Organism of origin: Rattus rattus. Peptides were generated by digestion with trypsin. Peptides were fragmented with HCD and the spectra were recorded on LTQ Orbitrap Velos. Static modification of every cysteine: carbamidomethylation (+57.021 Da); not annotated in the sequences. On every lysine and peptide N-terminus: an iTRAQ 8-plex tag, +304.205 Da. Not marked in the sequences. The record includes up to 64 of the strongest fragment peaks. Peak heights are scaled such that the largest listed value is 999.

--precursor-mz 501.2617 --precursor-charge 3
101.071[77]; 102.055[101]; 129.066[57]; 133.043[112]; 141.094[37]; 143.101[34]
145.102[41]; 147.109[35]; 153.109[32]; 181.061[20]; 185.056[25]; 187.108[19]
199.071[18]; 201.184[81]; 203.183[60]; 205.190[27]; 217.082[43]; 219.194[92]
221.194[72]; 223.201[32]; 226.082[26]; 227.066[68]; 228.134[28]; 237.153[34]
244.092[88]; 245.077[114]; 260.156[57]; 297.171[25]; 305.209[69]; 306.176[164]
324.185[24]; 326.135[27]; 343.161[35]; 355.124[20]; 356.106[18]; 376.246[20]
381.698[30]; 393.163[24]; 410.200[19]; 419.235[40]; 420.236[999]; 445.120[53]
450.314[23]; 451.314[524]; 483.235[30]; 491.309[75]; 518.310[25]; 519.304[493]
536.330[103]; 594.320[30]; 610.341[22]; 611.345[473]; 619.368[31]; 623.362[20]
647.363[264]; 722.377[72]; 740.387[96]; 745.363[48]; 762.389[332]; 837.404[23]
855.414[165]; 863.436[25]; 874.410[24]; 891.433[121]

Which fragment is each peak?
ion	m/z
imm Q	101.071
imm E	102.055
imm C(cam)	133.043
internal DE-CO	217.082
internal DE-H2O	227.066
internal VQ	228.134
internal QD	244.092
internal DE	245.077
cleaved tag	305.209
y2(2+)	306.176
internal VQD	343.161
b1	420.236
y1	451.314
y5-H2O(2+)	483.235
a2	491.309
b2	519.304
y2-NH3	594.320
y2	611.345
a3	619.368
b3	647.363
y3-H2O	722.377
y3	740.387
b4-NH3	745.363
b4	762.389
y4-H2O	837.404
y4	855.414
a5	863.436
b5-NH3	874.410
b5	891.433

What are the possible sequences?
1. DVQDECK	almost certain, 99%

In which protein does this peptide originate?
Oxaloacetate tautomerase FAHD1, mitochondrial (Fahd1, Q6AYQ8, Rattus norvegicus), residues 104 to 110.